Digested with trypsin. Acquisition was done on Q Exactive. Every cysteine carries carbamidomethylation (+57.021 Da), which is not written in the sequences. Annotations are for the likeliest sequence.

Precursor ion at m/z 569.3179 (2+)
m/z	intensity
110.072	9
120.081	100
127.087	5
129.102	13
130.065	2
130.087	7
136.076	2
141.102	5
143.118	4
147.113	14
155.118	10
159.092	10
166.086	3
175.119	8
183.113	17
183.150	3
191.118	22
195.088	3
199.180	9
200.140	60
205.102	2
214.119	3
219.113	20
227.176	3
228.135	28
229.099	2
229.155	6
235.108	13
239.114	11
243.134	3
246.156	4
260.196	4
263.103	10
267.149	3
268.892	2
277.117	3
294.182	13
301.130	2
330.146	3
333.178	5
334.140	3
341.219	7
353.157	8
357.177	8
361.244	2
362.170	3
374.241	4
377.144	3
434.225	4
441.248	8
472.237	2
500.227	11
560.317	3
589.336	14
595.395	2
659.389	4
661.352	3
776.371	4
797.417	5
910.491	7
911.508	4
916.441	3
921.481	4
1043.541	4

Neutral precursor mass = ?
Subtract 1.00728 from the m/z and multiply the result by 2: 1136.621 Da.

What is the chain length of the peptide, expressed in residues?
9 amino acid residues.

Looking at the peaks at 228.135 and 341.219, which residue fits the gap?
The step is 113.084; leucine or isoleucine (L/I) has residue mass 113.084 and matches it.

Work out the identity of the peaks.
y1 +K 147.113 | y2 +F 294.182 | y3 +F 441.248 | y6 +NIE 797.417 | y7 +L 910.491 | b2 +NL 228.135 | b3 +L 341.219 | y1-H2O 129.102 | y1-NH3 130.087 | a2 200.140 | parent-H2O++ 560.317 | internal LL-CO 199.180 | internal LL 227.176 | internal IE 243.134 | internal EF 277.117 | internal NIE 357.177 | F immonium 120.081

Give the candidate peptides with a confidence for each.
NLLNIEFFK (probable)
Further peaks fit a co-eluting peptide: THNFFVSLGIPMTLK [z=3] - b2 239.114 | y2 260.196 | b3 353.157 | y3 361.244 | b4 500.227 | y5 589.336